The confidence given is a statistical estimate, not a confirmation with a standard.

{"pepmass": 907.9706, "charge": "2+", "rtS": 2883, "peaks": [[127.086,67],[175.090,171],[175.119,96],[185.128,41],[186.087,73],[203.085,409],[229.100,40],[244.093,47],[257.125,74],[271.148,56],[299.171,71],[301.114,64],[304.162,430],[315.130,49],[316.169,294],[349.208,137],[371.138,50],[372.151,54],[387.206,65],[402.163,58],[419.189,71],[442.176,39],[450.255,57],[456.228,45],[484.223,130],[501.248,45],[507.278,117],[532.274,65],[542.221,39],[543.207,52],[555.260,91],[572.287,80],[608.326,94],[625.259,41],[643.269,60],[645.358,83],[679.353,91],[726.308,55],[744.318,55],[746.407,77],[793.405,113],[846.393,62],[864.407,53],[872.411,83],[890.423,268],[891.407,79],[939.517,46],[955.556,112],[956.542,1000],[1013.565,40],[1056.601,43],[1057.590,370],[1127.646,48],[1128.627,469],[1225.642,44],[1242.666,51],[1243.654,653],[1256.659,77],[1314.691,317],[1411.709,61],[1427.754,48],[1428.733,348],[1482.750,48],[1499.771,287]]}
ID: AMIANADATPLTLLN(+0.98)ER
Confidence: 0.99
Lower-ranked matches: none close
Modifications: deamidation on N15
Calculated mass: 1813.9244 Da
Bonds covered: 14 of 16
Fragment matches: 175.090 a2, 175.119 y1, 185.128 internal-IA, 186.087 internal-AN, 203.085 b2, 257.125 internal-ANA, 299.171 internal-IAN, 301.114 internal-NAD, 304.162 y2, 316.169 b3, 372.151 internal-ANAD, 387.206 b4, 402.163 y3-NH3, 419.189 y3, 484.223 b5-NH3, 501.248 b5, 532.274 y4, 555.260 b6-NH3, 572.287 b6, 645.358 y5, 746.407 y6, 939.517 y8-NH3, 956.542 y8, 1057.590 y9, 1128.627 y10, 1225.642 y11-H2O, 1243.654 y11, 1314.691 y12, 1411.709 y13-NH3, 1428.733 y13, 1482.750 y14-NH3, 1499.771 y14

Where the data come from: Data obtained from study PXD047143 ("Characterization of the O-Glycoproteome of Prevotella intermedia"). The biological source of the sample is Prevotella intermedia ATCC 25611 = DSM 20706. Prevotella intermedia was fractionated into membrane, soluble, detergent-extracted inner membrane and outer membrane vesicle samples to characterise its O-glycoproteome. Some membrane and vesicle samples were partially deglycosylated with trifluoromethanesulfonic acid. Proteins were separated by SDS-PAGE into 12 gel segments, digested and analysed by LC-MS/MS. The sample: strain: ATCC 25611. The protease used was trypsin. Measured on Orbitrap Fusion Lumos.